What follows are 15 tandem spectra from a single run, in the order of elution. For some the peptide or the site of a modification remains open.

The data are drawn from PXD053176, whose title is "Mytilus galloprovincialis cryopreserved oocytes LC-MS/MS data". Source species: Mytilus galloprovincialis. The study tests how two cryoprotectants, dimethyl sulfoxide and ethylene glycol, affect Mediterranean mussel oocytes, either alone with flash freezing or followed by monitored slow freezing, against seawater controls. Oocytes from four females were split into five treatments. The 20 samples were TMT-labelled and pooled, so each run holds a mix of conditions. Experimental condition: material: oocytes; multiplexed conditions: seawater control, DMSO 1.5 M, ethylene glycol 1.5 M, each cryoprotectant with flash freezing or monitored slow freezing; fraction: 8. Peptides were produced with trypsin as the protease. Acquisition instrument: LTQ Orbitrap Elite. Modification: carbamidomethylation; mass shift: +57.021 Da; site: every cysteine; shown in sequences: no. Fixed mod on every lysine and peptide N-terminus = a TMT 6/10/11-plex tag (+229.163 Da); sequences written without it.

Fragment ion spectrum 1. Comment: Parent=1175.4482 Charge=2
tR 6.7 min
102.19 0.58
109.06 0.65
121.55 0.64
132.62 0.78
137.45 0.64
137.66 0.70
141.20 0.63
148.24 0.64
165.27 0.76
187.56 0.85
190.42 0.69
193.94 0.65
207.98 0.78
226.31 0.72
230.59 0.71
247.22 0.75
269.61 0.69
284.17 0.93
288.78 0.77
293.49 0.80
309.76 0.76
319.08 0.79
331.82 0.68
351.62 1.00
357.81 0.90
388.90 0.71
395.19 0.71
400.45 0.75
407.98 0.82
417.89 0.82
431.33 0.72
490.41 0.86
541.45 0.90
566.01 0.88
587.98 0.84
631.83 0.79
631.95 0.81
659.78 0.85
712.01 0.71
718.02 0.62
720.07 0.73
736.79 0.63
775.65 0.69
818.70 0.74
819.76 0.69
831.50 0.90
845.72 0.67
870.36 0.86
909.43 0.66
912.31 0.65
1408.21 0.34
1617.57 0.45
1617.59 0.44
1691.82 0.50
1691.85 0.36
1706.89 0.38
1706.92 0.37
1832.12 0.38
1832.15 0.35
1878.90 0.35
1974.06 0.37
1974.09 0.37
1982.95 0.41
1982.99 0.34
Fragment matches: nothing assigned
Proposed sequence: unidentified

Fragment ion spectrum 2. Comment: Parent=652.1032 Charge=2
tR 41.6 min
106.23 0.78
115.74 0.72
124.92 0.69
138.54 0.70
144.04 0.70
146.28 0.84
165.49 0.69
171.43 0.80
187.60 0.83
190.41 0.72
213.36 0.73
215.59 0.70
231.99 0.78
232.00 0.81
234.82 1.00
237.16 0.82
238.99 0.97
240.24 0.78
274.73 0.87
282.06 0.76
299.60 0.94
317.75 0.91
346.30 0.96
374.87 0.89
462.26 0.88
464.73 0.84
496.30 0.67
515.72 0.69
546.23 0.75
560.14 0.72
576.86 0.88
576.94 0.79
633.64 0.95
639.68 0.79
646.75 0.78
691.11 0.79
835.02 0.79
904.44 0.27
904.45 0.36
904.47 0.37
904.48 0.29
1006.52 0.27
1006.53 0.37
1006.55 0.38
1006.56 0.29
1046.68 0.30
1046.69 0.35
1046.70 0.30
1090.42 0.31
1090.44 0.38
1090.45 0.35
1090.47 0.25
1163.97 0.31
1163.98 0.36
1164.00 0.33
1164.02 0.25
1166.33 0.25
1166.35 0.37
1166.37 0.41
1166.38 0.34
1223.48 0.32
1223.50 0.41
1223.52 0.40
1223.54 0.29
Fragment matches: nothing assigned
Proposed sequence: unknown

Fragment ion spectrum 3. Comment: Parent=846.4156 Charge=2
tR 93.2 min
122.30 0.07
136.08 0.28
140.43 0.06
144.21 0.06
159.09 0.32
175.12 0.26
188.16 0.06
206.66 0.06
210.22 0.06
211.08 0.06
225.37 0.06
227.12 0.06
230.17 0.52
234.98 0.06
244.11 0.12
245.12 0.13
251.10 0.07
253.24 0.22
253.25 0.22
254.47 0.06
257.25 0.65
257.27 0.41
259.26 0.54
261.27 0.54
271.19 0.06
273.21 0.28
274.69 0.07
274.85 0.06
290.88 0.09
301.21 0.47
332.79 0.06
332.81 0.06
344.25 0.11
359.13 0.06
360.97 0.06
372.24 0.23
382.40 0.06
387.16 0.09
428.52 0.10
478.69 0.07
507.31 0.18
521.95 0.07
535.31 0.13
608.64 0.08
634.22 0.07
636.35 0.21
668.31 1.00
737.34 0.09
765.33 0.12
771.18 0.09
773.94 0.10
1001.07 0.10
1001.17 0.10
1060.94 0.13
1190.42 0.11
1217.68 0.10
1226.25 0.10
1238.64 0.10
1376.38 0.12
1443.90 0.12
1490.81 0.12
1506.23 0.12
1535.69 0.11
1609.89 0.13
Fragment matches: nothing assigned
Proposed sequence: unknown

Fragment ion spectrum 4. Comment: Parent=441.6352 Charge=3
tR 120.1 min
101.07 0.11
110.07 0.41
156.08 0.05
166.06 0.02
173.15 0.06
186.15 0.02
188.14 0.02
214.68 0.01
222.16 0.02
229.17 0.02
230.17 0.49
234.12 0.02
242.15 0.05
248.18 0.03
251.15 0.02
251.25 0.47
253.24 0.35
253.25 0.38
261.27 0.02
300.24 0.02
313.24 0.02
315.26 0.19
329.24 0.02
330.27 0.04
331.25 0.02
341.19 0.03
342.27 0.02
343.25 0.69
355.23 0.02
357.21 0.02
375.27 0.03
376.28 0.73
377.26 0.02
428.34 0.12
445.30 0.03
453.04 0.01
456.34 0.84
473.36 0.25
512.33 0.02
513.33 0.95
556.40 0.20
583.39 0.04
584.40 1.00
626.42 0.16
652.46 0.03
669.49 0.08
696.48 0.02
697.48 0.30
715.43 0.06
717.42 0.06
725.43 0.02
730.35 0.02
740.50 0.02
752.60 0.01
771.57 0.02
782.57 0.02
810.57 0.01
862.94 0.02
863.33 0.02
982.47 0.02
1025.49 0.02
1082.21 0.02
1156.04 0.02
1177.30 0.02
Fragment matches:
  110.07 H immonium
  230.17 intact tag
  242.15 int LQ
  251.15 int LH
  315.26 a1
  343.25 b1
  355.23 int LQL
  376.28 y1
  428.34 a2
  456.34 b2
  513.33 y2
  556.40 a3
  584.40 b3
  626.42 y3
  669.49 a4
  697.48 b4
  782.57 a5
  810.57 b5
Proposed sequence: LLQLLHK (toss-up) / ILQILHK (toss-up)

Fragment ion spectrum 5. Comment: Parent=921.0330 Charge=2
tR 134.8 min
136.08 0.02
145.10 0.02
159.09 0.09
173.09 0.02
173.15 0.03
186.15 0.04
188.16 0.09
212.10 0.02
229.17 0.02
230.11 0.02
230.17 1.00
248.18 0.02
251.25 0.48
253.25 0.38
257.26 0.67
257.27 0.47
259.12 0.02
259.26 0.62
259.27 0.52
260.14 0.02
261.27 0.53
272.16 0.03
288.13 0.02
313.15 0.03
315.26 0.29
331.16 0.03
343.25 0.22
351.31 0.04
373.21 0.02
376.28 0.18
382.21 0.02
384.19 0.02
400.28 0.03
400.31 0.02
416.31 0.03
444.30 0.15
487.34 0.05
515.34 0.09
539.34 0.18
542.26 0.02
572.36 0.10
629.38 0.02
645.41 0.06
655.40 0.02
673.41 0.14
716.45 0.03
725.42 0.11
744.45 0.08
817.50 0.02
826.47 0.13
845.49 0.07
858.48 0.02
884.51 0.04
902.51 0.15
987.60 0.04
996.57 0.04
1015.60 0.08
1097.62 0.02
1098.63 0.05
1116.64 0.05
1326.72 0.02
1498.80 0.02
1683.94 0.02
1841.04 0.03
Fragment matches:
  136.08 Y immonium
  159.09 W immonium
  230.17 intact tag
  315.26 a1
  343.25 b1
  376.28 y1
  725.42 y3
  826.47 y4
  884.51 b6-18
  902.51 b6
  987.60 a7
  1015.60 b7
  1098.63 b8-18
  1116.64 b8
  1498.80 y10
Proposed sequence: ISPFLDLTYWK (toss-up)

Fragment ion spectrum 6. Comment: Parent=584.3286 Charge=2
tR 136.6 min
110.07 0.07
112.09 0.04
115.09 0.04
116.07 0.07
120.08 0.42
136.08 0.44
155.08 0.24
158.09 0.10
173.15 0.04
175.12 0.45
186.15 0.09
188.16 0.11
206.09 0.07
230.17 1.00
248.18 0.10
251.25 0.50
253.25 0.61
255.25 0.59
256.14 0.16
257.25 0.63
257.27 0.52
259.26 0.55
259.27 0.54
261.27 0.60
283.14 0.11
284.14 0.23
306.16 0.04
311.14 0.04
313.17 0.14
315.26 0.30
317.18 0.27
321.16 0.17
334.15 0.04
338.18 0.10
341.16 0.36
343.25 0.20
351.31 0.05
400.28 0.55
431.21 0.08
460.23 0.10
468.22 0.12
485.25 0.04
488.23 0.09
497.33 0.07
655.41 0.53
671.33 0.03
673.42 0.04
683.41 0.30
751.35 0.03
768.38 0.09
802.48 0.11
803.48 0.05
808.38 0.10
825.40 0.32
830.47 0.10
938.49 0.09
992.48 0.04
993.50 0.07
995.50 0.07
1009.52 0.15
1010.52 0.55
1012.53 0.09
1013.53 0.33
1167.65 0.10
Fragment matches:
  112.09 R-17 immonium
  120.08 F immonium
  136.08 Y immonium
  158.09 y1-17
  175.12 y1
  230.17 intact tag
  315.26 a1
  321.16 y2-17
  338.18 y2
  341.16 int GPW
  343.25 b1
  400.28 b2
  431.21 int PWF
  468.22 y3-17
  485.25 y3
  488.23 int GPWF
  497.33 b3
  655.41 a4
  671.33 y4
  683.41 b4
  751.35 y5-17
  768.38 y5
  802.48 a5
  808.38 y6-17
  825.40 y6
  830.47 b5
  1167.65 precursor
Proposed sequence: IGPWFYR (near certain)
Backbone bonds with an ion: 6 of 6

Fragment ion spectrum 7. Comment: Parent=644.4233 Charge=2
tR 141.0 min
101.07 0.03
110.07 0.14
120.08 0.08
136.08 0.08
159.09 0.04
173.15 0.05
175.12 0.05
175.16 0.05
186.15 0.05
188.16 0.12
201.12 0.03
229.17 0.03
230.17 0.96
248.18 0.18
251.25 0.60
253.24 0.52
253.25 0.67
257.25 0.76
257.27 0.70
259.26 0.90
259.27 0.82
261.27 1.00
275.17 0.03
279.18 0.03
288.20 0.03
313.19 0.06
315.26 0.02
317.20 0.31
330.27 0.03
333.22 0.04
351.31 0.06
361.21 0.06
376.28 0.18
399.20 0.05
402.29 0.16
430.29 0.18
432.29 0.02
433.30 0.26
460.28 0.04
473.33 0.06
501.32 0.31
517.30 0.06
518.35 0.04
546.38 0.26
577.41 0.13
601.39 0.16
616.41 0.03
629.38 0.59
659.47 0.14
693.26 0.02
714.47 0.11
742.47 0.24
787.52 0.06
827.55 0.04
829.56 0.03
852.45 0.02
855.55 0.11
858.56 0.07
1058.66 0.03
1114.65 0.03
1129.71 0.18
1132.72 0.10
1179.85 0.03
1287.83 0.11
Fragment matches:
  101.07 Q immonium
  230.17 intact tag
  313.19 int LAQ
  317.20 b1
  376.28 y1
  402.29 a2
  430.29 b2
  433.30 y2
  473.33 a3
  501.32 b3
  546.38 y3
  601.39 a4
  629.38 b4
  659.47 y4
  714.47 a5
  742.47 b5
  787.52 y5
  855.55 b6
  858.56 y6
  1287.83 precursor
Proposed sequence: SLAQLLGK (near certain)
Backbone bonds with an ion: 7 of 7

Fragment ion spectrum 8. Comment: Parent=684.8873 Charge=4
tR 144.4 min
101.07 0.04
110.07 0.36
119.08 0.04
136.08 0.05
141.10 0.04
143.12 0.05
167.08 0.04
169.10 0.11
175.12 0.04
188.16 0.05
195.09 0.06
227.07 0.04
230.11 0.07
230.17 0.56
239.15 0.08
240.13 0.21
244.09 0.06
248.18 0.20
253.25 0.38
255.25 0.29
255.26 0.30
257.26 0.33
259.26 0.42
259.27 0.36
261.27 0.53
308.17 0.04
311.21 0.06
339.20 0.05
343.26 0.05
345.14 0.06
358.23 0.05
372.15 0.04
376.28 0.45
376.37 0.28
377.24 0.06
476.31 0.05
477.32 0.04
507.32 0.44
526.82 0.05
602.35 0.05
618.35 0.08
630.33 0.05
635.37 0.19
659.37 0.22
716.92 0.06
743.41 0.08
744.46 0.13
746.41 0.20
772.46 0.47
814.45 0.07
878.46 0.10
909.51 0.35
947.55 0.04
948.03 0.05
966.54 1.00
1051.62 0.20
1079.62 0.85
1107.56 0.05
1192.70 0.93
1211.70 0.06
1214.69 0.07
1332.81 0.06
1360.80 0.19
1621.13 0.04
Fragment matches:
  101.07 Q immonium
  110.07 H immonium
  141.10 int PA-28
  169.10 int PA
  195.09 int HG
  230.11 int TQ
  230.17 intact tag
  240.13 int PAA
  244.09 int QD
  308.17 int GIH
  339.20 int PAAV
  345.14 int TQD
  358.23 b1
  372.15 int QDQ
  376.28 y1
  507.32 y2
  602.35 b3
  618.35 y3-17
  635.37 y3
  659.37 b4
  744.46 a5
  746.41 y4-17
  772.46 b5
  878.46 y5
  909.51 b6
  966.54 b7
  1051.62 a8
  1079.62 b8
  1107.56 y7
  1192.70 b9
  1360.80 b11
Proposed sequence: QLMGIHGLLPAAVVTQDQQMK (near certain)
Backbone bonds with an ion: 14 of 20

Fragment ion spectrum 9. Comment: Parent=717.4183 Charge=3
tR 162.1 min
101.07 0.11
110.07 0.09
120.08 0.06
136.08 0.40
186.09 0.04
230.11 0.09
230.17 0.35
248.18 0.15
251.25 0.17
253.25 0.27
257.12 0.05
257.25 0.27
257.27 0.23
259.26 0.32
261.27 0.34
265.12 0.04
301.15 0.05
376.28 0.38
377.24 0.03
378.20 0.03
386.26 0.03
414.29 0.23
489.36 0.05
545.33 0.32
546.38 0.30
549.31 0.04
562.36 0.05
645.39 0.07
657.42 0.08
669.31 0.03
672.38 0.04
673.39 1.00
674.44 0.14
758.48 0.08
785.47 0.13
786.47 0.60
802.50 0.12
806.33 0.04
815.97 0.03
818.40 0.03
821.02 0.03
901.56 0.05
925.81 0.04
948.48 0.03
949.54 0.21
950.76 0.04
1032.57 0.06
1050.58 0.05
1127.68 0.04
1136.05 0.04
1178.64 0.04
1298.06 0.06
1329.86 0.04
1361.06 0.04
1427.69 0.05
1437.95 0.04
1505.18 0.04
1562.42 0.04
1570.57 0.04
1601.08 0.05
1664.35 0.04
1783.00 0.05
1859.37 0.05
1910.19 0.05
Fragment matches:
  101.07 Q immonium
  136.08 Y immonium
  186.09 int QG
  230.11 int TQ
  230.17 intact tag
  257.12 int QQ
  265.12 int YT
  301.15 int TQA
  376.28 y1
  378.20 int IYT
  414.29 b2
  489.36 y2
  545.33 b3
  546.38 y3
  645.39 a4
  657.42 y4-17
  673.39 b4
  674.44 y4
  758.48 a5
  785.47 y5-17
  786.47 b5
  802.50 y5
  901.56 y6
  949.54 b6
  1032.57 b7-18
  1050.58 b7
  1178.64 b8
Proposed sequence: ALMQIYTQAVQQGIK (near certain)
Backbone bonds with an ion: 13 of 14

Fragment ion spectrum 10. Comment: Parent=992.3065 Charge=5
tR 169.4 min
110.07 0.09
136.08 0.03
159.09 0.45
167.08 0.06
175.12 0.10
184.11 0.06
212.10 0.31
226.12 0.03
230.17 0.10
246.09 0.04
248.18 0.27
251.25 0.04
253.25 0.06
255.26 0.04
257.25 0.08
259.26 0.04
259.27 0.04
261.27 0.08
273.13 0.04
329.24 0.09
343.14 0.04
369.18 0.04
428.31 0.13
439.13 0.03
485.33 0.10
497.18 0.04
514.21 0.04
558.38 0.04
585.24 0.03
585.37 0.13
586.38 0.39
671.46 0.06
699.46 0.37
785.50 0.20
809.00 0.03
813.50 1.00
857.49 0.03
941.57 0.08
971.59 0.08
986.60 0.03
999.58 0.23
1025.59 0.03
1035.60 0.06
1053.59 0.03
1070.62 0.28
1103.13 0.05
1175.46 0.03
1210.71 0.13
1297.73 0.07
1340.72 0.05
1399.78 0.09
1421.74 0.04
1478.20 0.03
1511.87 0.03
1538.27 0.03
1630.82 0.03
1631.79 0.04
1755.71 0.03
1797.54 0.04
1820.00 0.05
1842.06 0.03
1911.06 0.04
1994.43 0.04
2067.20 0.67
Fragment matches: nothing assigned
Proposed sequence: not identified

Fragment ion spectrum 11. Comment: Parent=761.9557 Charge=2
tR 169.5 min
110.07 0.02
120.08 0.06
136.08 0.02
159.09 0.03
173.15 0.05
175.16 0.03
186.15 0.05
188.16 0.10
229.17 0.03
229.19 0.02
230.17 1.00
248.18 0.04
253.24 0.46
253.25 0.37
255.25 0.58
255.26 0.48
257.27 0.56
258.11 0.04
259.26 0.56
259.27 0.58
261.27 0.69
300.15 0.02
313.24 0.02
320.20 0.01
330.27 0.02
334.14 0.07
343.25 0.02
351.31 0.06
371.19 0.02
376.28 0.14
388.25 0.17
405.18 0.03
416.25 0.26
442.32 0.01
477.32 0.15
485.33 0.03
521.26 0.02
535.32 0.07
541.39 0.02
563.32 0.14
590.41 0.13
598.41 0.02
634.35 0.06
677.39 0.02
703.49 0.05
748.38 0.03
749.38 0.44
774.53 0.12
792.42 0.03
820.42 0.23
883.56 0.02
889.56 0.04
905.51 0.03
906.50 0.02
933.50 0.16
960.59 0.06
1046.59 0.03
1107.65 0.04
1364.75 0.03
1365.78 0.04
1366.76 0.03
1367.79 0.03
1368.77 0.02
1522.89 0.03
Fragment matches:
  120.08 F immonium
  159.09 W immonium
  230.17 intact tag
  258.11 int ADA
  300.15 int DAL
  334.14 int FAD
  371.19 int ADAL
  376.28 y1
  388.25 a1
  405.18 int FADA
  416.25 b1
  477.32 y2
  535.32 a2
  563.32 b2
  590.41 y3
  634.35 b3
  703.49 y4
  749.38 b4
  774.53 y5
  792.42 a5
  820.42 b5
  889.56 y6
  905.51 a6
  933.50 b6
  960.59 y7
  1046.59 b7
  1107.65 y8
Proposed sequence: WFADALLTK (near certain)
Backbone bonds with an ion: 8 of 8

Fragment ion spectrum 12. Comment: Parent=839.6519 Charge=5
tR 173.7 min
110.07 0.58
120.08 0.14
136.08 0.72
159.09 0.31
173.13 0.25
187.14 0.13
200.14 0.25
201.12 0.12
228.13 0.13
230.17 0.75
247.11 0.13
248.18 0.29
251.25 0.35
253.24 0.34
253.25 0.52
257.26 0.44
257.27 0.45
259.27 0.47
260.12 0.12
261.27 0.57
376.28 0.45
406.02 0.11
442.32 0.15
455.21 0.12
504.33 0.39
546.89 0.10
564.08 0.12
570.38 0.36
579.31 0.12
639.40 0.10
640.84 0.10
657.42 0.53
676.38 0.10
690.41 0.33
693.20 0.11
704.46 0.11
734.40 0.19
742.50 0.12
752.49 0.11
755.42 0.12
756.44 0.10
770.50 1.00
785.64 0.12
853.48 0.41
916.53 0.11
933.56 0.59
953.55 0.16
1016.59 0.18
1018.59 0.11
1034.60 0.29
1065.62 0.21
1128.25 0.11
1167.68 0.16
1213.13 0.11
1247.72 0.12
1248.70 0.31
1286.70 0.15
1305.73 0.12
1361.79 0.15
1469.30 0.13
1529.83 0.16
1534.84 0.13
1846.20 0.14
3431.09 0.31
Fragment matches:
  110.07 H immonium
  136.08 Y immonium
  159.09 W immonium
  173.13 int SL-28
  200.14 int NI-28
  201.12 int SL
  228.13 int NI
  230.17 intact tag
  260.12 int SAT
  376.28 y1
  442.32 b2
  504.33 y2
  570.38 b3
  639.40 b4-18
  657.42 b4
  676.38 int PQHTIV
  690.41 y3
  742.50 a5
  752.49 b5-18
  770.50 b5
  853.48 y4
  916.53 b6-17
  933.56 b6
  1016.59 b7-18
  1034.60 b7
  1065.62 y6
  1247.72 b9
  1286.70 y8-17
Proposed sequence: VLQSLYTVNIGQSATLECTVTASPQHTIVYWQK (very likely)
Backbone bonds with an ion: 12 of 32

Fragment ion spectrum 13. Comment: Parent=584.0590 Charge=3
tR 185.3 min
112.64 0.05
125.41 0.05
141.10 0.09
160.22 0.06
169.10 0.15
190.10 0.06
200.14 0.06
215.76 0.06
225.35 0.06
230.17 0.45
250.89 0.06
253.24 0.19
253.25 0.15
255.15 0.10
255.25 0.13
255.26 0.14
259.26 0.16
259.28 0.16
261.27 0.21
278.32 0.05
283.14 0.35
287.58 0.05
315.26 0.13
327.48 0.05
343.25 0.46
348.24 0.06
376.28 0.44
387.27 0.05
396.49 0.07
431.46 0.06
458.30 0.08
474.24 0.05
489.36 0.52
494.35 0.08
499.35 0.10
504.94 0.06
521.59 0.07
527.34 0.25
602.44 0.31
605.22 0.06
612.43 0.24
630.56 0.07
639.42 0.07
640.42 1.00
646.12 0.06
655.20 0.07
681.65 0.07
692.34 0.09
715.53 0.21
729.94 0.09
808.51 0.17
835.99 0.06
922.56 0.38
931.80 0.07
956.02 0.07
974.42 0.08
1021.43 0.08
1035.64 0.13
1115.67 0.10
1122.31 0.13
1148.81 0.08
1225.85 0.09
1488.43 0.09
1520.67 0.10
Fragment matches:
  141.10 int PA-28
  169.10 int PA
  230.17 intact tag
  283.14 int PAN
  315.26 a1
  343.25 b1
  376.28 y1
  489.36 y2
  499.35 a3
  527.34 b3
  602.44 y3
  612.43 a4
  640.42 b4
  715.53 y4
  808.51 b6
  922.56 b7
  1035.64 b8
Proposed sequence: IPSIPANLLLLK (near certain)
Backbone bonds with an ion: 9 of 11

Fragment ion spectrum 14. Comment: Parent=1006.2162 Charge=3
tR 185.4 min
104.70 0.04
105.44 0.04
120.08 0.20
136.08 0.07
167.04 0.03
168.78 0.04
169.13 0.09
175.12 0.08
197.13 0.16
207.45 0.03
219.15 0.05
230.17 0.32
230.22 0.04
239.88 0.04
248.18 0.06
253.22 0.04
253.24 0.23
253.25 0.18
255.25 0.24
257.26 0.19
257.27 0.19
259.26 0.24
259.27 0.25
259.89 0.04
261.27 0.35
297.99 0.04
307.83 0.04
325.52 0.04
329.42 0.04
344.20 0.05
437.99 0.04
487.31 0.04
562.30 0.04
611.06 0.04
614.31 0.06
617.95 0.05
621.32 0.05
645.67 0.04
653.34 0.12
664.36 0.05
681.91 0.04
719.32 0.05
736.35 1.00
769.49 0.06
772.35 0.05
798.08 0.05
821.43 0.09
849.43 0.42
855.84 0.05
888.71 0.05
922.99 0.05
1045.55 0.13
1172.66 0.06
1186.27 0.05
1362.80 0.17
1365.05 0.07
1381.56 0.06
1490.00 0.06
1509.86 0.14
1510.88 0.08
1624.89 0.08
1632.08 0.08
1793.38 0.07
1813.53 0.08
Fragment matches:
  120.08 F immonium
  136.08 Y immonium
  175.12 y1
  230.17 intact tag
  344.20 int PVF
  621.32 b3
  653.34 y5
  681.91 y10(2+)
  719.32 b4-17
  736.35 b4
  821.43 a5
  849.43 b5
  1045.55 b7
  1362.80 y10
  1509.86 y11
  1624.89 y12
Proposed sequence: YNNDIPVFVTDFPAAIKPFYAR (very likely)
Backbone bonds with an ion: 9 of 21

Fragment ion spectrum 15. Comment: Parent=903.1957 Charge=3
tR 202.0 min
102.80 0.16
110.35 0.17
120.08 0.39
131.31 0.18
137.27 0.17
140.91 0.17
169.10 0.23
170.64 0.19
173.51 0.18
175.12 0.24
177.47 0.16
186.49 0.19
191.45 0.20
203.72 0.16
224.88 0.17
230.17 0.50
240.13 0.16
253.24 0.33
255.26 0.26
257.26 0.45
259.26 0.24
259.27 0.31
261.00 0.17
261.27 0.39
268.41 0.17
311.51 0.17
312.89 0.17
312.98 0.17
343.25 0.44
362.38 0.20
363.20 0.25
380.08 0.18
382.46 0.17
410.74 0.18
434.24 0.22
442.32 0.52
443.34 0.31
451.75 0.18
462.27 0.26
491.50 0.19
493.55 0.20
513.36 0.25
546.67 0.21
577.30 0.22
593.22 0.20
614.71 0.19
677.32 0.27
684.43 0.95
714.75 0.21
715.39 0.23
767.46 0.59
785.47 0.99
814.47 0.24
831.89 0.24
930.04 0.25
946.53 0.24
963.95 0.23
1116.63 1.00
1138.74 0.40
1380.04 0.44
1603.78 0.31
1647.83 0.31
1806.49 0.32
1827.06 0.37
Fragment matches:
  120.08 F immonium
  175.12 y1
  230.17 intact tag
  240.13 int PAA
  343.25 b1
  363.20 int PPPA
  434.24 int PPPAA
  442.32 b2
  462.27 y4
  513.36 b3
  684.43 b5
  767.46 b6-18
  785.47 b6
  814.47 y8-18
  946.53 y9
  1116.63 y11
Proposed sequence: IVAGNTPPPAAFILGLNTGVLSVTR (very likely)
Backbone bonds with an ion: 9 of 24